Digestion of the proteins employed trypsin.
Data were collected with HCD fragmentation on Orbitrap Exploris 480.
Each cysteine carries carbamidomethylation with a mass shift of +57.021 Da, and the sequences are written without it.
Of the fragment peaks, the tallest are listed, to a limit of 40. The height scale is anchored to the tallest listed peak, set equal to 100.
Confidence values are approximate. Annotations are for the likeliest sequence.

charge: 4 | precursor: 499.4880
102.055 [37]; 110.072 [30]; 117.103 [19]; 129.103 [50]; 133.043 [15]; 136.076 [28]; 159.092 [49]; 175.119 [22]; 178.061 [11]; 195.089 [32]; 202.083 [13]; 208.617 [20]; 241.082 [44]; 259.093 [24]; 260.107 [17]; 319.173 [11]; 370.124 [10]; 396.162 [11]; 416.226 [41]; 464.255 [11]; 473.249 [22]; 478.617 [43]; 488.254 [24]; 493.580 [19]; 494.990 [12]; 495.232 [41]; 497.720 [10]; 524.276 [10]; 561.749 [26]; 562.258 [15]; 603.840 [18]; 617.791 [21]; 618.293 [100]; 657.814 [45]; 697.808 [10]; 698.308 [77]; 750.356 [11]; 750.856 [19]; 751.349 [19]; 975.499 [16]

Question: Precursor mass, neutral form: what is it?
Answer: Subtract 1.00728 from the m/z and multiply the result by 4: 1993.923 Da.

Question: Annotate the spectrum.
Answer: {"175.119": "y1 +R", "319.173": "y3 +GS", "416.226": "y4 +P", "208.617": "y4²⁺", "473.249": "y5 +G", "750.356": "y7 +NY", "975.499": "y9 +PK", "488.254": "y9²⁺", "657.814": "y12²⁺ +N(deam)SH", "750.856": "y13²⁺ +W", "195.089": "b2 +GH", "396.162": "b4 +SN", "495.232": "b5 +V", "618.293": "y6-H2O", "494.990": "precursor-H2O⁴⁺", "202.083": "int SN", "110.072": "imm(H)", "136.076": "imm(Y)", "159.092": "imm(W)"}

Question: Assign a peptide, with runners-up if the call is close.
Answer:
1. GHSNVWN(deam)SHPKNYGPGSR - strong